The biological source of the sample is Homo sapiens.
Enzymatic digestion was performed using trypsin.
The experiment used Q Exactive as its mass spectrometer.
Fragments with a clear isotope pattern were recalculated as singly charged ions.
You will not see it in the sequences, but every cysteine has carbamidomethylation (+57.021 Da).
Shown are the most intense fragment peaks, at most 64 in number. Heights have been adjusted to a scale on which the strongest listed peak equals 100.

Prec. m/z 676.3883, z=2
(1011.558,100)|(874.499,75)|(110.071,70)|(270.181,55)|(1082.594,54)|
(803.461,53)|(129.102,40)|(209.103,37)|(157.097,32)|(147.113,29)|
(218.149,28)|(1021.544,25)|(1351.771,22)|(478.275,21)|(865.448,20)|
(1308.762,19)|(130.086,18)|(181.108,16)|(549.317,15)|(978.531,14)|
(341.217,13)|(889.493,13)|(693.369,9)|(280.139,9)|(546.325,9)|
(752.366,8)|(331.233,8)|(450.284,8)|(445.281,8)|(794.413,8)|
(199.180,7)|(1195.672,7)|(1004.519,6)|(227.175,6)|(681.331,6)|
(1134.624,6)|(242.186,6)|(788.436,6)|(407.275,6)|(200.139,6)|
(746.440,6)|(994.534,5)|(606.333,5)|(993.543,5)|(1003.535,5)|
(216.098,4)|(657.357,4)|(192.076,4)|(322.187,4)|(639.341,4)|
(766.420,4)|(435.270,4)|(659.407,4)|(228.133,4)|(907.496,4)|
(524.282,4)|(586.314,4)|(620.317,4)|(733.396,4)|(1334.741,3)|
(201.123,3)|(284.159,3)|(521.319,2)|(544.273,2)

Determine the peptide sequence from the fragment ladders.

The precursor appears at m/z 676.3883 with charge 2+; its neutral mass is 1350.762 Da.

From the C-terminus, the y series, with water plus one proton (19.018) as its origin:
y1 147.113: +128.095 = K
y2 218.149: +71.036 = A
y3 331.233: +113.084 = L/I
y4 445.281: +114.048 = N
y5 546.325: +101.044 = T
y6 659.407: +113.082 = L/I
y7 746.440: +87.033 = S
y8 803.461: +57.021 = G
y9 874.499: +71.038 = A
y10 1011.558: +137.059 = H
y11 1082.594: +71.036 = A
y12 1195.672: +113.078 = L/I
Delta mass, final y ion to intact peptide (MH+): 156.10 = maybe R, or G + V; order not shown

The b ladder begins at 1.007 (a proton) and is read from the N-terminus:
b ion 157.097: +156.090 = maybe R, or G + V; order not shown
b ion 270.181: +113.084 = L/I
b ion 341.217: +71.036 = A
b ion 478.275: +137.058 = H
b ion 549.317: +71.042 = A
b ion 606.333: +57.016 = G
b ion 693.369: +87.036 = S
b ion 907.496: +214.127 = maybe L/I + T; order not shown
b ion 1021.544: +114.048 = N
b ion 1134.624: +113.080 = L/I
Subtract the last b ion from the whole peptide (MH+, less water): 199.13 = maybe A + K; order not shown

That gives <156.090>LAHAGSLTNLAK; these steps do not settle the rest. Read L as L or I.

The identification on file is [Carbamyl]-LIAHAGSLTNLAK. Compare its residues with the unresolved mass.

- [Carbamyl]-L: calculated 156.090, observed 156.090
Peptide mass: 1350.762 Da (calculated).

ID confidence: 0.90
Annotated peaks: 110.071 is imm(H), 129.102 is a1, 130.086 is y1-NH3, 147.113 is y1, 157.097 is b1, 181.108 is AH-CO internal, 200.139 is y2-H2O, 201.123 is y2-NH3, 209.103 is AH internal, 216.098 is TN internal, 218.149 is y2, 228.133 is NL internal, 242.186 is a2, 270.181 is b2, 280.139 is AHA internal, 322.187 is IAH internal, 331.233 is y3, 341.217 is b3, 445.281 is y4, 450.284 is a4, 478.275 is b4, 521.319 is a5, 546.325 is y5, 549.317 is b5, 606.333 is b6, 659.407 is y6, 693.369 is b7, 746.440 is y7, 788.436 is b8-H2O, 803.461 is y8, 874.499 is y9, 889.493 is b9-H2O, 907.496 is b9, 993.543 is y10-H2O, 994.534 is y10-NH3, 1003.535 is b10-H2O, 1004.519 is b10-NH3, 1011.558 is y10, 1021.544 is b10, 1082.594 is y11, 1134.624 is b11, 1195.672 is y12, 1351.771 is parent